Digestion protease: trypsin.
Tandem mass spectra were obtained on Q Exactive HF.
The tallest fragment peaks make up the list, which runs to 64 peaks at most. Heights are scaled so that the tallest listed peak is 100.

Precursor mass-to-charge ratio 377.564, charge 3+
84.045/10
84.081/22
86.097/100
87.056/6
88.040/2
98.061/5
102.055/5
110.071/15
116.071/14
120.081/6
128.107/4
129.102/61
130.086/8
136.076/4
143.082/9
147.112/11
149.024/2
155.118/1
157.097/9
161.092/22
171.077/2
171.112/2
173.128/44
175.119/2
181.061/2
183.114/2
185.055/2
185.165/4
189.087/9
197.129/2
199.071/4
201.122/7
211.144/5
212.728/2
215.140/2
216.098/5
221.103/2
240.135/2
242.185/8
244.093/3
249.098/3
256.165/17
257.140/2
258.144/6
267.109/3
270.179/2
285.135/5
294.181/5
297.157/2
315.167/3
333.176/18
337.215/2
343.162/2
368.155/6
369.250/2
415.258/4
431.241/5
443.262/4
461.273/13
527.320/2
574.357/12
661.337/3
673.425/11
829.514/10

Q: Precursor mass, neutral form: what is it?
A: The neutral mass is 1129.670 Da, from (m/z − 1.00728) × 3.

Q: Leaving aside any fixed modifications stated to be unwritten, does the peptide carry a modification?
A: None to report.

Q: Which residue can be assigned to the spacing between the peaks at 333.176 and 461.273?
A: A difference of 128.097 is observed; it matches lysine (K), residue mass 128.095.

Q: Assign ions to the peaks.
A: 86.10 immonium L/I | 129.10 y1-H2O | 173.13 internal SI-CO | 84.08 immonium K-NH3 | 161.09 a2 | 333.18 y3 | 256.17 internal GVV | 461.27 y4 | 574.36 y5 | 673.43 y6 | 147.11 y1 | 84.05 immonium E-H2O | 829.51 y8 | 189.09 b2 | 157.10 internal GV | 130.09 y1-NH3 | 242.19 internal LK | 201.12 internal SI | 258.14 y2-H2O | 102.06 immonium E | 443.26 y4-H2O | 415.26 y8(2+) | 315.17 y3-H2O | 337.22 y6(2+) | 270.18 internal IGV | 183.11 internal SI-H2O | 171.11 internal IG | 171.08 b2-H2O | 369.25 internal IGVV

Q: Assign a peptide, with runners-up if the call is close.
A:
* TSIGVVLKGEK [confident]

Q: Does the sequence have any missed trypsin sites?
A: 1: after K8.

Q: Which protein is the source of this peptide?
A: Carboxynorspermidine dehydrogenase (SAMN04488557_4188, A0A1I7NWY4, Hyphomicrobium facile), residues 332 to 342 (not unique: other genes encoding it, 1).

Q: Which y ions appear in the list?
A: y1, y3, y4, y5, y6 and y8.